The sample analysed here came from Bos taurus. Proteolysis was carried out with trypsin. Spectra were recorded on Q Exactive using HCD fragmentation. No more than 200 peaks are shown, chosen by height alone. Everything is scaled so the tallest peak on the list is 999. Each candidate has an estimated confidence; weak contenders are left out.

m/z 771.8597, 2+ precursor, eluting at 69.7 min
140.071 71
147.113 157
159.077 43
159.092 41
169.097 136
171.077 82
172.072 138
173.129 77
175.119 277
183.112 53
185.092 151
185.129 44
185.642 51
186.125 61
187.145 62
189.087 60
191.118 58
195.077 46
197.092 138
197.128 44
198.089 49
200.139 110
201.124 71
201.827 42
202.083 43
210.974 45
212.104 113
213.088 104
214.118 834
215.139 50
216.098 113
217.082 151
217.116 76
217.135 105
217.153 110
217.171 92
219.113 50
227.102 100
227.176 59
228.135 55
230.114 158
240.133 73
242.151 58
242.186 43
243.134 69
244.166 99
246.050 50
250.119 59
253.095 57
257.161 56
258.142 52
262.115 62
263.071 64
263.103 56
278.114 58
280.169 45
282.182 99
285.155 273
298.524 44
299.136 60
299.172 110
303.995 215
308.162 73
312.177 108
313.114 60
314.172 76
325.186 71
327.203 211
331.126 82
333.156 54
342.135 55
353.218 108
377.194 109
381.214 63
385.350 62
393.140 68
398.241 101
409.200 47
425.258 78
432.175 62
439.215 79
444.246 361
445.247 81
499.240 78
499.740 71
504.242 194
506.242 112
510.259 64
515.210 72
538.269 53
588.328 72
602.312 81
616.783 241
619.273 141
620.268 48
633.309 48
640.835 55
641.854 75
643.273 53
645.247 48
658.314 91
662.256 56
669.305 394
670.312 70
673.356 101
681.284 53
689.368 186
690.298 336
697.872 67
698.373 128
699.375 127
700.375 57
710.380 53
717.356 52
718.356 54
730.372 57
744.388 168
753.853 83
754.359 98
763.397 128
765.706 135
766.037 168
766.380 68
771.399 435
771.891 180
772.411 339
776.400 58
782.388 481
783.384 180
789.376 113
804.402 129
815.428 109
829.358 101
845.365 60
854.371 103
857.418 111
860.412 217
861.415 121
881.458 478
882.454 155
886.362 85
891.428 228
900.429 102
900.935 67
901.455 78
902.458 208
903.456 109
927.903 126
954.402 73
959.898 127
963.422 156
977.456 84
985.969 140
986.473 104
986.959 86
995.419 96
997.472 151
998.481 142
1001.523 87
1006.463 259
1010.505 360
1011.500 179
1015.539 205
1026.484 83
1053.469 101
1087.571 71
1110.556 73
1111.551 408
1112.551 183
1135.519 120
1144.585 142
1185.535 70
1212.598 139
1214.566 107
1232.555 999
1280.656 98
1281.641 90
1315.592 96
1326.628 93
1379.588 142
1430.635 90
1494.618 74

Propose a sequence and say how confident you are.
TDNTTEVIYEAMR [0.99]

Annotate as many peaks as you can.
y6 at 782.39 | y7 at 881.46 | y9 at 1111.55 | y5 at 669.31 | y8 at 1010.51 | y1 at 175.12 | y9 iso1 at 1112.55 | y8 iso1 at 1011.50 | y7 iso1 at 882.45 | b2 at 217.08 | y10 at 1212.60 | y4 at 506.24 | y3 at 377.19 | y11 at 1326.63 | b3 at 331.13 | b5-H2O at 515.21 | y5 iso1 at 670.31 | b4 at 432.18 | a2 at 189.09 | b3-H2O at 313.11

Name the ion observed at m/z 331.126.
m/z 331.126 is identified as b3, representing the first 3 residues (TDN), charge 1+.

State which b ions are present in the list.
b2, b3 and b4.